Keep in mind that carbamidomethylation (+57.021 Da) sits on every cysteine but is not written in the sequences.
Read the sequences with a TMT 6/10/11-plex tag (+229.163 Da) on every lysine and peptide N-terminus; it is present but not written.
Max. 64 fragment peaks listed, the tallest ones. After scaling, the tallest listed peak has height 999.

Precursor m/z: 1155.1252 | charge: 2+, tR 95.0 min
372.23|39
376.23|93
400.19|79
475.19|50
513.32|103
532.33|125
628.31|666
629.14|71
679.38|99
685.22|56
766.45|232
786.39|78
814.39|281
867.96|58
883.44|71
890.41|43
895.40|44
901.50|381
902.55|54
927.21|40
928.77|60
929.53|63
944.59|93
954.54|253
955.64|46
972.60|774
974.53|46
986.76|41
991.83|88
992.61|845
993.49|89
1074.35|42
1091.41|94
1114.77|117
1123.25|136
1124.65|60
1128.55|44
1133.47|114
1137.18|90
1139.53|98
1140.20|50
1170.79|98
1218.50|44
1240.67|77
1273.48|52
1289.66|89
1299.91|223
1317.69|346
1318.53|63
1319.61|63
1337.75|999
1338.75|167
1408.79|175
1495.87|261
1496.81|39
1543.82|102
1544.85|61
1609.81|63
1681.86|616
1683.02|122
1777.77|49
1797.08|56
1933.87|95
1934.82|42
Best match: GILDGESAPTFPESFGVK
Estimated confidence: very high, 99%
Error: +0.1 ppm | Neutral mass: 2308.236 Da | Order not shown by the fragments: G1-I2, G5-E6, G16-V17
Assignments: {"372.23": "a2", "376.23": "y1", "400.19": "b2", "513.32": "b3", "532.33": "y3", "628.31": "b4", "629.14": "b4 isotope", "679.38": "y4", "766.45": "y5", "786.39": "a6", "814.39": "b6", "883.44": "b7-H2O", "895.40": "y6", "901.50": "b7", "902.55": "b7 isotope", "944.59": "a8", "954.54": "b8-H2O", "972.60": "b8", "974.53": "y7-H2O", "992.61": "y7", "993.49": "y7 isotope", "1139.53": "y8", "1170.79": "b10", "1240.67": "y9", "1289.66": "a11", "1317.69": "b11", "1318.53": "b11 isotope", "1319.61": "y10-H2O", "1337.75": "y10", "1338.75": "y10 isotope", "1408.79": "y11", "1495.87": "y12", "1496.81": "y12 isotope", "1543.82": "b13", "1544.85": "b13 isotope", "1681.86": "y14", "1683.02": "y14 isotope", "1777.77": "b15", "1933.87": "b17", "1934.82": "b17 isotope"}

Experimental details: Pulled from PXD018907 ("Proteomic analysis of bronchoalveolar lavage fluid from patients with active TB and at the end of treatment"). Organism of origin: Homo sapiens. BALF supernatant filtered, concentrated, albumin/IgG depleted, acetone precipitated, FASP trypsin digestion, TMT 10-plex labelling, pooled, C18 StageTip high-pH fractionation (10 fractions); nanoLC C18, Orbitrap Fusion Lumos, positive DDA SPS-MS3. Conditions of this sample: material: bronchoalveolar lavage fluid supernatant; mixed groups: active TB pretreatment and end of treatment in one TMT set; extract: albumin and IgG depleted, C18 StageTip fractionated peptides; fraction: fraction 6. Proteins were proteolysed with trypsin. Acquisition: CID on Orbitrap Fusion Lumos. Fragment masses are of low resolution, good to about 0.5 m/z.